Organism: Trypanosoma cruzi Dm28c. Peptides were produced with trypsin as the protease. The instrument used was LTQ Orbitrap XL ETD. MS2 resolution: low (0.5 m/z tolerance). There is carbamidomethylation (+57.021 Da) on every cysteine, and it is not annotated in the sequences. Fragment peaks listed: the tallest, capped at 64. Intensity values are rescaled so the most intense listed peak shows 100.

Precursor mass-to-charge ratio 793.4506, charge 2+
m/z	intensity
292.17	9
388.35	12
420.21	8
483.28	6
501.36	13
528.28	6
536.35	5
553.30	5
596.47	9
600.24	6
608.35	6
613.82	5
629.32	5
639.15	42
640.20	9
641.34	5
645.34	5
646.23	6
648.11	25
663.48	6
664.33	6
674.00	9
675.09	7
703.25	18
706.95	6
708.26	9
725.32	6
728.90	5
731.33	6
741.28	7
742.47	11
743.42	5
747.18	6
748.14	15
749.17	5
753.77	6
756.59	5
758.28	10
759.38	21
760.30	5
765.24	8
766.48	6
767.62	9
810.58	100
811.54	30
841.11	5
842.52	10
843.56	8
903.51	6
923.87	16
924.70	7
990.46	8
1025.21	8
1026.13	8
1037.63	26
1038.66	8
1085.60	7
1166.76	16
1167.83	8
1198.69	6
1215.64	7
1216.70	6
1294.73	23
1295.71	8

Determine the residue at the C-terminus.
Lysine (K).

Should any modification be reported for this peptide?
Negative.

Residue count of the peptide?
Residue count: 14.

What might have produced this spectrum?
1) YQQENIPLVIIAGK (prob. 99%)

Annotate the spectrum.
b2 (292.17) | y4 (388.35) | b3 (420.21) | y5-18 (483.28) | y5 (501.36) | y12-18^2 (639.15) | b5-18 (645.34) | b5-17 (646.23) | y12^2 (648.11) | b6-18 (758.28) | b6-17 (759.38) | b6-17+i (760.30) | y8 (810.58) | y8+i (811.54) | y10 (1037.63) | y10+i (1038.66) | b9 (1085.60) | y11 (1166.76) | y11+i (1167.83) | b10 (1198.69) | y12 or b11-17 (1294.73)

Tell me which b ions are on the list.
b2, b3, b9 and b10.

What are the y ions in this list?
y4, y5, y8, y10, y11 and y12.

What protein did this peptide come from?
Aconitate hydratase (TCDM_02343, V5B6G9), residues 765 to 778.